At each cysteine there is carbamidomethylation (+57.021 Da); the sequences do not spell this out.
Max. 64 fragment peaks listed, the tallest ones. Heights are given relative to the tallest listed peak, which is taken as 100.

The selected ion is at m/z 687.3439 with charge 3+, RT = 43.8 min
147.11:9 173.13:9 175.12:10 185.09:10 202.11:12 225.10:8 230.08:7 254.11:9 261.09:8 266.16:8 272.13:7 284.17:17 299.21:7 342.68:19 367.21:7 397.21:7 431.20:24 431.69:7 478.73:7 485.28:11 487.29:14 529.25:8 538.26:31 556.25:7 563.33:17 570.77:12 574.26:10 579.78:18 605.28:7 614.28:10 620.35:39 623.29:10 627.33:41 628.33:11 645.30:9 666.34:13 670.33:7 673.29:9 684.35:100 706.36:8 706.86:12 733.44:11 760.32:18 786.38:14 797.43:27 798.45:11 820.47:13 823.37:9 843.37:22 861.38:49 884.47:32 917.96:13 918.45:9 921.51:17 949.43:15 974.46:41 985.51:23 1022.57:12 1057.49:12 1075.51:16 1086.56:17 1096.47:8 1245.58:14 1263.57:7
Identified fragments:
147.11: y1
284.17: y2
627.33: y5
684.35: y6
342.68: y6^2
797.43: y7
884.47: y8
985.51: y9
1086.56: y10
299.21: b3
485.28: b5
645.30: b6
760.32: b7
861.38: b8
974.46: b9
1075.51: b10
538.26: b10^2
1263.57: b12
266.16: y2-18
367.21: y3-64
563.33: y5-64
620.35: y6-64
820.47: y8-64
921.51: y9-64
1022.57: y10-64
397.21: b4-17
843.37: b8-18
478.73: b9-18^2
1057.49: b10-18
529.25: b10-18^2
579.78: b11-18^2
1245.58: b12-18
623.29: b12-18^2
Suggested sequence: KAVDACDTLTTSLGPVM[Oxidation]HK (99%)
Mods: oxidation on M17 | Calculated mass: 2059.0078 Da | Precursor error: +1.0 ppm | Share of listed intensity explained: 68% | Bonds covered: 13 of 18 | Protein match: Mannitol 1-phosphate dehydrogenase (MPDH1, D7FMJ8) | Position in protein: 233-251

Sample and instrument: The biological material was derived from Ectocarpus siliculosus. The sample: strain: Ec32; material: histones from isolated nuclei; extract: acid-extracted histones, SDS-PAGE gel band, protease digest. Enzyme used for proteolysis: trypsin. Recorded with HCD fragmentation (instrument: Q Exactive HF-X).